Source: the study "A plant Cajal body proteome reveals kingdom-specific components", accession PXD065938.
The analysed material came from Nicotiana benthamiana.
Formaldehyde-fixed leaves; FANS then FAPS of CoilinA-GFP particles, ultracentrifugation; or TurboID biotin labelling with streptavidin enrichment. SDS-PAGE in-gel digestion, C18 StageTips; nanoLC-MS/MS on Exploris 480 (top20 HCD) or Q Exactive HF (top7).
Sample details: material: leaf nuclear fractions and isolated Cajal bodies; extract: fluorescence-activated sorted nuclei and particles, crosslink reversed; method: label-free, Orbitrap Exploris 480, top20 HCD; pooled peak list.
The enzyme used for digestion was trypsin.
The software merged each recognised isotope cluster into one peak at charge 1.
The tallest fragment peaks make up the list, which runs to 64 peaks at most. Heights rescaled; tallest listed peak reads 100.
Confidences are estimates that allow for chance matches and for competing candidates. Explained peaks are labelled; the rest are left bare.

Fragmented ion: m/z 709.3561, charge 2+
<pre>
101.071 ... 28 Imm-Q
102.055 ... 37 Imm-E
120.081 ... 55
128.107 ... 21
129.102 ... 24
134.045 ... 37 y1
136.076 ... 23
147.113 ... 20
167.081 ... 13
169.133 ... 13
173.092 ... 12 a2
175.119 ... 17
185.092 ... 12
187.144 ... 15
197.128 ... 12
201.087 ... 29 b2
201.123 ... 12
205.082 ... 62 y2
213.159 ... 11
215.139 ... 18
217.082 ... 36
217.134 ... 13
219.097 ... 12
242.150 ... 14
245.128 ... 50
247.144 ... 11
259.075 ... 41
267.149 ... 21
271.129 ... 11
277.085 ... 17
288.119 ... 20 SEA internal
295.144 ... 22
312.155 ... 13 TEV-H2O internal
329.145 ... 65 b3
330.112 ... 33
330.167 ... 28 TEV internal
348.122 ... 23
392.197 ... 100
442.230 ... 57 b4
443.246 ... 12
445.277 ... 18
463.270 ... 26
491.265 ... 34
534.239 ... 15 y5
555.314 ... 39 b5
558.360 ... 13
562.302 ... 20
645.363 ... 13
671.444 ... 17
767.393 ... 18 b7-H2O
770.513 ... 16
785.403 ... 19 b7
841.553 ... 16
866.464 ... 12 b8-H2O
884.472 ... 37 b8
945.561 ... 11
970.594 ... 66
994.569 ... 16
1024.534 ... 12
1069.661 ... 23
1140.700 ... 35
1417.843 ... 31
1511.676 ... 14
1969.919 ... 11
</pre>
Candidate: AEQLITEVLSEAD
P(correct): 99%
PTMs: none | Chemical formula: C60H100N14O25 | Calculated mass: 1416.6984 Da | Mass error: -0.5 ppm | Matched intensity: 33% | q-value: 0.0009 | Specificity: one end was not made by the enzyme